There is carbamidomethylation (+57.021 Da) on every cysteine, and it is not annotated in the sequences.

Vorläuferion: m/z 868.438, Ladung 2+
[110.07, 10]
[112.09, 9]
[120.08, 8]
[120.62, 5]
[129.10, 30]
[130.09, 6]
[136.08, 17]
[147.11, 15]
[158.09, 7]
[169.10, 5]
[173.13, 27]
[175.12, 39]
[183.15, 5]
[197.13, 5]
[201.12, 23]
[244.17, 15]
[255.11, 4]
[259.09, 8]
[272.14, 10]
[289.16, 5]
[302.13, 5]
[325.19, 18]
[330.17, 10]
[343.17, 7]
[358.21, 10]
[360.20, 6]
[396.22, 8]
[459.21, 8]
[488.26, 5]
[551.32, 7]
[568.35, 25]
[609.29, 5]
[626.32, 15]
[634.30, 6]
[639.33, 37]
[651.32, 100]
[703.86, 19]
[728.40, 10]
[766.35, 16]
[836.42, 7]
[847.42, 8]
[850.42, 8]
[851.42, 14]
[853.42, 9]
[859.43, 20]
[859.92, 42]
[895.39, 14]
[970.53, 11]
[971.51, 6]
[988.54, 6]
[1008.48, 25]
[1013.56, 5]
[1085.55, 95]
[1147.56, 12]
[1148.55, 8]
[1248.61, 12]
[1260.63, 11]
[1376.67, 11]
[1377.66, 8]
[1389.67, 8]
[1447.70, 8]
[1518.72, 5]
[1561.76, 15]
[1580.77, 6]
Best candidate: SLEELRLEDYQANR, 0.99
PTMs: none; Molecular formula: C73H118N22O27; Theoretical neutral mass: 1734.8537 Da; Intensity explained: 70%; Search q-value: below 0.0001; Protein match: Nuclear pore complex protein Nup98-Nup96 (NUP98, P52948); Protein positions: 199-212; Taxon: Homo sapiens; Neutral mass: 1734.861 Da
Annotated peaks: 112.09: Imm-R-17; 136.08: Imm-Y; 158.09: y1-17; 173.13: a2; 175.12: y1; 201.12: b2; 259.09: internal-EE; 272.14: y2-17; 289.16: y2; 330.17: b3; 343.17: y3-17; 360.20: y3; 459.21: b4; 488.26: y4; 634.30: y5-17; 639.33: y10^2; 651.32: y5; 703.86: y11^2; 728.40: b6; 766.35: y6; 859.43: parent-18^2; 859.92: parent-17^2; 895.39: y7; 970.53: b8; 1008.48: y8; 1085.55: b9; 1147.56: y9-17; 1248.61: b10; 1260.63: y10-17; 1376.67: b11; 1389.67: y11-17; 1447.70: b12; 1518.72: y12-17; 1561.76: b13

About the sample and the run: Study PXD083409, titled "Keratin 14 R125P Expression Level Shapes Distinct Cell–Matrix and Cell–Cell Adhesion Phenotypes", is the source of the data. Sample from Homo sapiens. Sample details: material: integrin adhesion complexes from keratinocytes; time: 72 h culture; extract: DTBP-crosslinked integrin adhesion complex isolation, in-gel trypsin digestion. Cleavage enzyme: trypsin. Acquisition was done on Q Exactive HF.